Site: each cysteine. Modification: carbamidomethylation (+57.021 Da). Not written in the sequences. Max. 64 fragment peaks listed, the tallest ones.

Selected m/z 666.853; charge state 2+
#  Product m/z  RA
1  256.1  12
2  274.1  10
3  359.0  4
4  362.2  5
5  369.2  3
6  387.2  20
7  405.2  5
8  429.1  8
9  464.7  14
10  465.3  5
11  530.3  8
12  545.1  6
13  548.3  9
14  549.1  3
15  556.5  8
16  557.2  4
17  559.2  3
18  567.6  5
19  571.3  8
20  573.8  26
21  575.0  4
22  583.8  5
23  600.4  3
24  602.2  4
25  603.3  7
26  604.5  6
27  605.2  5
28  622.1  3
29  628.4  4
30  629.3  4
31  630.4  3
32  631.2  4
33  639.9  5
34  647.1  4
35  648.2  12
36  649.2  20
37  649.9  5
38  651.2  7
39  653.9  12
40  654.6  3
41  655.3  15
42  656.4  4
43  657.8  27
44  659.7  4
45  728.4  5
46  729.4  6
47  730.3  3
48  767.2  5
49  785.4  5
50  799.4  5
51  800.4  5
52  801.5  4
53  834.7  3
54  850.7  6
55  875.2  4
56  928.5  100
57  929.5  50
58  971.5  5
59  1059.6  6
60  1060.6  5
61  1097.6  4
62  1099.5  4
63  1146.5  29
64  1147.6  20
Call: SVSMPGLLWGASK
Conf.: very strong
Monoisotopic mass: 1331.6908 Da
Matched intensity: 63%
Backbone bonds with an ion: 7 of 12
Protein's organism: Ceratopteris richardii
Order taken from the database: S1-V2, P5-G6, G10-A11, S12-K13
Fragment annotation: b3-H2O (256.1), b3 (274.1), y4 (362.2), b4-H2O (387.2), b4 (405.2), y9^2 (464.7), y10^2 or y5-H2O (530.3), y5 (548.3), y5+i (549.1), b6 (559.2), y11^2 (573.8), b7-NH3 (655.3), b7-NH3+i (656.4), precursor-H2O^2 (657.8), b8 (785.4), y9 (928.5), y9+i (929.5), b9 (971.5), y10 (1059.6), y10+i (1060.6), b11 (1099.5), y11 (1146.5), y11+i (1147.6)

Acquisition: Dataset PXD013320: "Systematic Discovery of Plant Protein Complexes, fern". The specimen is from Ceratopteris richardii. Sample conditions: run type: fraction series; material: frond extract; extract: native extract, size exclusion chromatography. Digestion of the proteins employed trypsin. Note that the instrument was Orbitrap Fusion. Fragments were measured at unit resolution, so match them within 0.5 m/z.